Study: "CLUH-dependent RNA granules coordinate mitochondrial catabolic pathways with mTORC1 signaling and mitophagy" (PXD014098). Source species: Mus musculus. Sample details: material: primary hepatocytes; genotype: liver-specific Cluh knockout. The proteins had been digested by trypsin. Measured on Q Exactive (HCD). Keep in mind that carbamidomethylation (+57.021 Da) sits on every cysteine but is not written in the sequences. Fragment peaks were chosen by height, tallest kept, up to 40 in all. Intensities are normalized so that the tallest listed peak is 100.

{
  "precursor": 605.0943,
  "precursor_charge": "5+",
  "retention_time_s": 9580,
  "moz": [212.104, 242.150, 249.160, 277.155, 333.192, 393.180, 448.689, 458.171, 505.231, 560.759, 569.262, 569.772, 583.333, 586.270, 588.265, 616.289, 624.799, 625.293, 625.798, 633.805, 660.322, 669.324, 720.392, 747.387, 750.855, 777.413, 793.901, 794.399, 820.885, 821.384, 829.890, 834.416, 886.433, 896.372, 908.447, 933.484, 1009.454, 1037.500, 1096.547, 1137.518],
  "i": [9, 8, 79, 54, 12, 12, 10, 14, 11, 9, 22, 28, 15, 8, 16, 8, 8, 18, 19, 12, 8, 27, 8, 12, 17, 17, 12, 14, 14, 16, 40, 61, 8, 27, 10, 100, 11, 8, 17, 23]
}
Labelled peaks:
LQ internal: 242.150
GTYA internal: 393.180
b7^2: 448.689
b8^2: 505.231
b9^2: 569.262
y10^2: 569.772
y5: 583.333
y11-18^2: 624.799
y11-17^2: 625.293
b10^2: 625.798
y11^2: 633.805
y12-18^2: 660.322
y12^2: 669.324
y6: 720.392
y13^2: 750.855
y7: 777.413
y15-18^2: 820.885
y15-17^2: 821.384
y15^2: 829.890
y16^2: 886.433
b7: 896.372
y8: 908.447
b8: 1009.454
y9: 1037.500
b9: 1137.518
Best candidate: WMHPSQELQIIGTYAQTEMGHGTHLR
Match confidence: 0.99
PTMs: none | Cleavages seen: 14 of 25 | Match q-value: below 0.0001 | Protein match: Peroxisomal acyl-coenzyme A oxidase 1 (Acox1, Q9R0H0) | Residues: 123-148 | Precursor neutral mass: 3020.435 Da | Order not fixed by the main ion series: W1-E7, G12-T13, G22-R26
Looks chimeric with: LYVSWVEWK (2+), giving b2 277.155, y2 333.192, y5 747.387, y6 834.416, y7 933.484, y8 1096.547